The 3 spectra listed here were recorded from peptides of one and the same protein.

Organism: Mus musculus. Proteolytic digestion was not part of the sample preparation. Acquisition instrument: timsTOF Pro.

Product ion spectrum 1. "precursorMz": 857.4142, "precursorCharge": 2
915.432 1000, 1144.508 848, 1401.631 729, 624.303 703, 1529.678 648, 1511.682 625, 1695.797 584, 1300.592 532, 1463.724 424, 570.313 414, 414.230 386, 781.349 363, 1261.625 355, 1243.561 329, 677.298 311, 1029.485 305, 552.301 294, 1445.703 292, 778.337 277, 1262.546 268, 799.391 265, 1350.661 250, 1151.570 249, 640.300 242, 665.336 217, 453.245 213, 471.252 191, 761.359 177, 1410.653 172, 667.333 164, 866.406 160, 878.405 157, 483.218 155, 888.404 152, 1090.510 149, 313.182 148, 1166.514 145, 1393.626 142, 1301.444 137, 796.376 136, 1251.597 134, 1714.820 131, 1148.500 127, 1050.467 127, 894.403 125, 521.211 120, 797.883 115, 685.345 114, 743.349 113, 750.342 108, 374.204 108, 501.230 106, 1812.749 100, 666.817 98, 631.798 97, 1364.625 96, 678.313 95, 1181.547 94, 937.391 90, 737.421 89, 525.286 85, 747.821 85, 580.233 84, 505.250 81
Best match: AIQTGVDNPGHPYIMT
Certainty: 0.99
Ions assigned:
624.303 y5
761.359 y6
915.432 y8
1029.485 y9
1144.508 y10
1243.561 y11
1300.592 y12
1401.631 y13
1529.678 y14
313.182 b3
414.230 b4
471.252 b5
570.313 b6
685.345 b7
799.391 b8
1090.510 b11
1350.661 b13
1463.724 b14
797.883 b15++
743.349 y6-H2O
1511.682 y14-H2O
453.245 b5-H2O
552.301 b6-H2O
667.333 b7-H2O
666.817 b13-H2O++
1445.703 b14-H2O
374.204 int PYI
665.336 int PGHPYI

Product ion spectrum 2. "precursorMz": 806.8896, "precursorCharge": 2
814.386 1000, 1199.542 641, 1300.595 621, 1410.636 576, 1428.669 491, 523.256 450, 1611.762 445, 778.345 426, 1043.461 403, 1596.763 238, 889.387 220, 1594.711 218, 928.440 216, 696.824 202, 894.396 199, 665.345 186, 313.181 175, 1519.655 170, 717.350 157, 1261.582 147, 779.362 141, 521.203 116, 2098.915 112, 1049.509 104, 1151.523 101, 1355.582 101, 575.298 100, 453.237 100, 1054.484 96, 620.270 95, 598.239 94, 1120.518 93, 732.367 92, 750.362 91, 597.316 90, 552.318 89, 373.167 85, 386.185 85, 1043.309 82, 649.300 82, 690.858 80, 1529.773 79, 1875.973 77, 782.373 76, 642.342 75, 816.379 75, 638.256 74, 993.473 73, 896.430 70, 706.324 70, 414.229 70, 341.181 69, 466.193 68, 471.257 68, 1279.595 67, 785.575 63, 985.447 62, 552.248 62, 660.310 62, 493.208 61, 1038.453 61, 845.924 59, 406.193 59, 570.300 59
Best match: AIQTGVDNPGHPYIM
Certainty: 0.99
Ions assigned:
523.256 y4
660.310 y5
717.350 y6
814.386 y7
928.440 y8
1043.461 y9
1199.542 y11
1300.595 y12
1428.669 y13
313.181 b3
414.229 b4
471.257 b5
896.430 b9
732.367 b14++
1410.636 y13-H2O
706.324 y13-NH3++
453.237 b5-H2O
552.318 b6-H2O
782.373 b8-NH3

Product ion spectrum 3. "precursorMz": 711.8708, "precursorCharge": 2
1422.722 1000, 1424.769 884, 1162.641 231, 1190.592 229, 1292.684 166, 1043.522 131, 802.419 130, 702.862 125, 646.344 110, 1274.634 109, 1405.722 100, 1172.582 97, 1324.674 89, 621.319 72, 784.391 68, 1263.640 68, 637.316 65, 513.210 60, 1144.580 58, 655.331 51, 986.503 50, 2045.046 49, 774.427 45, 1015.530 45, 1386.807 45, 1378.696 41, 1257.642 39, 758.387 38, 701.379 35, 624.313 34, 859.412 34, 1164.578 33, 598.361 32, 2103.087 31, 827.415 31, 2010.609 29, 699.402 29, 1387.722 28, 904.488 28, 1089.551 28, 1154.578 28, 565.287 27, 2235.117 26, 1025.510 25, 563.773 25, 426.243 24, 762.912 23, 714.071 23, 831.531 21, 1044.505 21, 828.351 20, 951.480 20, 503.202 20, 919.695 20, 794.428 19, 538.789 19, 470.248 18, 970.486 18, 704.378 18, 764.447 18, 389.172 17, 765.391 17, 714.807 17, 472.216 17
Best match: ELRAKCTPSGFTL
Certainty: 0.99
Ions assigned:
621.319 y6
598.361 b5
701.379 b6
802.419 b7
986.503 b9
1043.522 b10
1190.592 b11
1025.510 b10-H2O
1172.582 b11-H2O
637.316 b12-H2O++
774.427 a7
1015.530 a10
702.862 precursor-H2O++

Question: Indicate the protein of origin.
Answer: Creatine kinase B-type (Ckb, Q04447).

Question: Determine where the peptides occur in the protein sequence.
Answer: ELRAKCTPSGFTL (41-53), AIQTGVDNPGHPYIM (56-70), AIQTGVDNPGHPYIMT (56-71).

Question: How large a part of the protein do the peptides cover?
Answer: 8% coverage, from 29 of 381 residues.